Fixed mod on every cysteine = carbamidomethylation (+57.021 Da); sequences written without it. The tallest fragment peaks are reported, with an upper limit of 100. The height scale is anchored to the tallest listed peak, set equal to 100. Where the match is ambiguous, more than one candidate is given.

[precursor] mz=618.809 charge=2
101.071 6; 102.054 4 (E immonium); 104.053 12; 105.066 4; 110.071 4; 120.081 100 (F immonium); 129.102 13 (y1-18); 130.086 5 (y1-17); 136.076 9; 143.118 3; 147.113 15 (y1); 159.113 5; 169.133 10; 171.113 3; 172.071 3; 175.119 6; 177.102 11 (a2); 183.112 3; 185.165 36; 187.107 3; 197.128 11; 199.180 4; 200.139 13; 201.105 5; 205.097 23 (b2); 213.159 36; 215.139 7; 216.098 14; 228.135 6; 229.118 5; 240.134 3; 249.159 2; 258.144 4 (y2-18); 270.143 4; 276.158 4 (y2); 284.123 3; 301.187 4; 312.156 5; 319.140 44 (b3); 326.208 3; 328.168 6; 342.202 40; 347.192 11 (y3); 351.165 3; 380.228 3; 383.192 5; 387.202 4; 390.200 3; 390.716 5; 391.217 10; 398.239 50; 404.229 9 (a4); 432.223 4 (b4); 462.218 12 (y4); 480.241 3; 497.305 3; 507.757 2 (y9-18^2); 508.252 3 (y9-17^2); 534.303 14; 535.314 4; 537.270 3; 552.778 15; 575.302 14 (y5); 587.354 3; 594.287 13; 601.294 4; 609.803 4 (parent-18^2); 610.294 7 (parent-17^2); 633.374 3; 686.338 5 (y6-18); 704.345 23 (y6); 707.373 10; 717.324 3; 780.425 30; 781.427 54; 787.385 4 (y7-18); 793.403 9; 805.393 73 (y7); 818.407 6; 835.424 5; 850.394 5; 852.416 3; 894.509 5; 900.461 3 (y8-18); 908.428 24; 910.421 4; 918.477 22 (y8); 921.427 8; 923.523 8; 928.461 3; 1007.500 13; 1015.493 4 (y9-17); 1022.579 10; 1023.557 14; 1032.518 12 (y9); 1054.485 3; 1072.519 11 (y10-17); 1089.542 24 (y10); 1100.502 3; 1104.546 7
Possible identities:
  FGNLTELDAEK - secure
Cleavages seen: 10 of 10
Measured neutral mass: 1235.603 Da
Probable co-eluting peptide: SVEKDGYAAVQLGFQDK, charge 3, m/z 618.98; its peaks: b2 187.107, y3 390.200, y5 594.287, y6 707.373, y7 835.424, b8 850.394, b9 921.427

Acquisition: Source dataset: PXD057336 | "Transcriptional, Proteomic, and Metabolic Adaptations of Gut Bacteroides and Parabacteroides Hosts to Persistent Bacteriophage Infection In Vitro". Enzyme used for proteolysis: trypsin. Setup: Orbitrap Exploris 480, HCD.